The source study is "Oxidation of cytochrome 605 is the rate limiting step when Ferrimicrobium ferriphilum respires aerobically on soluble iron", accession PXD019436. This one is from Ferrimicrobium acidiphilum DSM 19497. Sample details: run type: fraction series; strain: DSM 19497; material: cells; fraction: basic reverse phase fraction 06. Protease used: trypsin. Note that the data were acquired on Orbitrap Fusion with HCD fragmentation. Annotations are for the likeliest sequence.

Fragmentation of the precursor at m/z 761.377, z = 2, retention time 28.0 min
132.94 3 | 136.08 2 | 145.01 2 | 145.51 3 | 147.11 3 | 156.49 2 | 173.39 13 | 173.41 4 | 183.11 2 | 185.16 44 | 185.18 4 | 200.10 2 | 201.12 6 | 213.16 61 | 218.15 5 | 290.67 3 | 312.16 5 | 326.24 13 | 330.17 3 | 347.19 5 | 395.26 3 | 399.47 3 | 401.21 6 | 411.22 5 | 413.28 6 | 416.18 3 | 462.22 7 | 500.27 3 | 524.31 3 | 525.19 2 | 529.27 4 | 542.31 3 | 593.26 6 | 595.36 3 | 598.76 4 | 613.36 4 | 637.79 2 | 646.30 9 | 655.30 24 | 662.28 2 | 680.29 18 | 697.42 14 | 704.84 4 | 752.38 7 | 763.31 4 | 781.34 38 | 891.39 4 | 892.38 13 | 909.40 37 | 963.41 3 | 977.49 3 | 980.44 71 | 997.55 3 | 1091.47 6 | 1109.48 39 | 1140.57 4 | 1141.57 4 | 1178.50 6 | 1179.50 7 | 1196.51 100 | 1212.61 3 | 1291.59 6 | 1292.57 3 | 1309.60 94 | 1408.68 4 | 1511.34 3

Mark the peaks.
147.11 is y1+; 185.16 is a2+; 200.10 is int(AQ); 201.12 is y2-NH3+; 213.16 is b2+; 218.15 is y2+; 326.24 is b3+; 330.17 is y3-NH3+; 347.19 is y3+; 395.26 is b4-H2O+; 401.21 is int(LSEA); 413.28 is b4+; 416.18 is int(SEAQ); 462.22 is y4+; 524.31 is b5-H2O+; 542.31 is b5+; 593.26 is y5+; 598.76 is y11++; 613.36 is b6+; 646.30 is y12-H2O++; 655.30 is y12++; 662.28 is y6-H2O+; 680.29 is y6+; 704.84 is y13++; 752.38 is precursor-H2O++; 781.34 is y7+; 891.39 is y8-H2O+; 892.38 is y8-NH3+; 909.40 is y8+; 963.41 is y9-NH3+; 980.44 is y9+; 1091.47 is y10-H2O+; 1109.48 is y10+; 1178.50 is y11-H2O+; 1179.50 is y11-NH3+; 1196.51 is y11+; 1291.59 is y12-H2O+; 1292.57 is y12-NH3+; 1309.60 is y12+

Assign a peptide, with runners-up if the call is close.
LVLSEAQTSMN[Deamidated]EAK
ID confidence: 99%

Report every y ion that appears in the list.
y1, y2, y3, y4, y5, y6, y7, y8, y9, y10, y11, y12 and y13.

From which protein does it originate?
DUF2017 domain-containing protein (FEAC_26390, A0A0D8FR40), residues 104 to 117.

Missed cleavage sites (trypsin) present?
No.

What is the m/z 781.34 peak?
m/z 781.34: y7+, the last 7 residues (TSMNEAK), charge 1+.